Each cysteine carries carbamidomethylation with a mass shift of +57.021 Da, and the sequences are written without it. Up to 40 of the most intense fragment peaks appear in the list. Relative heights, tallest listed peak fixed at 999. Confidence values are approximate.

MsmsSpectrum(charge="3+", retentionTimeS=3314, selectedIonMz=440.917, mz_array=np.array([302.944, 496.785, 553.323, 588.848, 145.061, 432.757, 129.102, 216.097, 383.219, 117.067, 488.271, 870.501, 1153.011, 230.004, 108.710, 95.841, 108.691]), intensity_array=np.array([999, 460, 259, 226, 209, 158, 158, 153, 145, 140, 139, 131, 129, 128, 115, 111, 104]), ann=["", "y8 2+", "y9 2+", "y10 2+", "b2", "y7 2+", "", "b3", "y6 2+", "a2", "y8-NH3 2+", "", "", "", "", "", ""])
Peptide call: SGAIQVLSSFRR
Certainty: fairly high
Modifications: none | Elemental formula: C57H97N19O17 | Calculated mass: 1319.7310 Da | Protein match: Methylcytosine dioxygenase TET2 (TET2, Q6N021) | Organism: Homo sapiens | Residues the ladder does not order: S1-G2, L7-R12

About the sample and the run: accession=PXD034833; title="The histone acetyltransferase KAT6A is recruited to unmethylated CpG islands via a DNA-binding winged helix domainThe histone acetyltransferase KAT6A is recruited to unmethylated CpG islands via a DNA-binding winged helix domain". Taxonomy: Homo sapiens. Conditions of this sample: strain: HEK293; material: cells; extract: FLAG immunoprecipitation. Enzymatic digestion was performed using trypsin. Fragmentation: HCD; instrument: Q Exactive HF.